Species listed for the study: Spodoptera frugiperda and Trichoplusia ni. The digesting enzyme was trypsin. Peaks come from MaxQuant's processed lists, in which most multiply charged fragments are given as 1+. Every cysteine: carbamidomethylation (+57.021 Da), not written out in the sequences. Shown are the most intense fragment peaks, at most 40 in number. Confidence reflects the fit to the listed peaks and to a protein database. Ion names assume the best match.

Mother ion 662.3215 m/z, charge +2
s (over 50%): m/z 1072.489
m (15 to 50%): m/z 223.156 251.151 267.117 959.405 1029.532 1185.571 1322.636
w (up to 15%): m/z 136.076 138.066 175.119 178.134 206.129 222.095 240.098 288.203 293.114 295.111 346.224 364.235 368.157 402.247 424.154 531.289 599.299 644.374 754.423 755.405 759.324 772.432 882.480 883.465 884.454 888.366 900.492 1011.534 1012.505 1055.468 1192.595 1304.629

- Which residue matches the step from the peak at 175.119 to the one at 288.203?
  The spacing comes out at 113.084. That corresponds to leucine or isoleucine (L/I), residue mass 113.084.

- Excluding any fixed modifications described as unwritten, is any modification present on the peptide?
  None to report.

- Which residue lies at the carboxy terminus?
  R = arginine.

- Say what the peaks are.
  y1 at 175.119, y2 at 288.203, y3 at 402.247, y4 at 531.289, y5 at 644.374, y6 at 772.432, y7 at 900.492, y8 at 1029.532, y9 at 1192.595, b2 at 295.111, b3 at 424.154, y6-H2O at 754.423, y6-NH3 at 755.405, y7-H2O at 882.480, y7-NH3 at 883.465, y8-NH3 at 1012.505, a2 at 267.117, imm Y at 136.076

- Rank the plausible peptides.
  #1 MYEQQLENLR, high, 99%